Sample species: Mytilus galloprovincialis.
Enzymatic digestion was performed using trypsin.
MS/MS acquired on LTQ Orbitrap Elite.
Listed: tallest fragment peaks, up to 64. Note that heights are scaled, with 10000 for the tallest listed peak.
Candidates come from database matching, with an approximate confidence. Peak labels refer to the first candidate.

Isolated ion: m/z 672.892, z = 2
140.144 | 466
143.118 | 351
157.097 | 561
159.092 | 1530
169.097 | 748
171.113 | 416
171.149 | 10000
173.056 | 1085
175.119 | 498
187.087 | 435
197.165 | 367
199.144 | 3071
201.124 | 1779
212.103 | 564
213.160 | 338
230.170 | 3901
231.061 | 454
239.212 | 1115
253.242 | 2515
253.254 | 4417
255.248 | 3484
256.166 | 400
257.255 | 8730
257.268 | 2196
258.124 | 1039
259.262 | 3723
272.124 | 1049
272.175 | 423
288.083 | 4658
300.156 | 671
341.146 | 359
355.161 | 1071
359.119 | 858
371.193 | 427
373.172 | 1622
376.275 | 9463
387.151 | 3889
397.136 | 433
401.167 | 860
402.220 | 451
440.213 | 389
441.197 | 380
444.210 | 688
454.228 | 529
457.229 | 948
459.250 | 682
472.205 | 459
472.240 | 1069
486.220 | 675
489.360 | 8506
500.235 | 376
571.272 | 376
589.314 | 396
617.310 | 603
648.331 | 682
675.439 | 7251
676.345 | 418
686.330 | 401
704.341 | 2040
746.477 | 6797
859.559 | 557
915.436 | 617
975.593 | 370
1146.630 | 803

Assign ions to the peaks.
376.28 -> y1, 489.36 -> y2, 675.44 -> y3, 746.48 -> y4, 859.56 -> y5, 1146.63 -> y8, 199.14 -> b2, 256.17 -> b3, 371.19 -> b4, 486.22 -> b5, 171.15 -> a2, 157.10 -> int. VG, 173.06 -> int. GD, 231.06 -> int. DD, 258.12 -> int. AW, 272.12 -> int. VGD, 288.08 -> int. GDD, 300.16 -> int. DIA, 387.15 -> int. VGDD, 401.17 -> int. GDDI, 159.09 -> imm(W), 230.17 -> cleaved tag

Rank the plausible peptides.
VVGDDIAWLK(+229.16) (confidence 99%)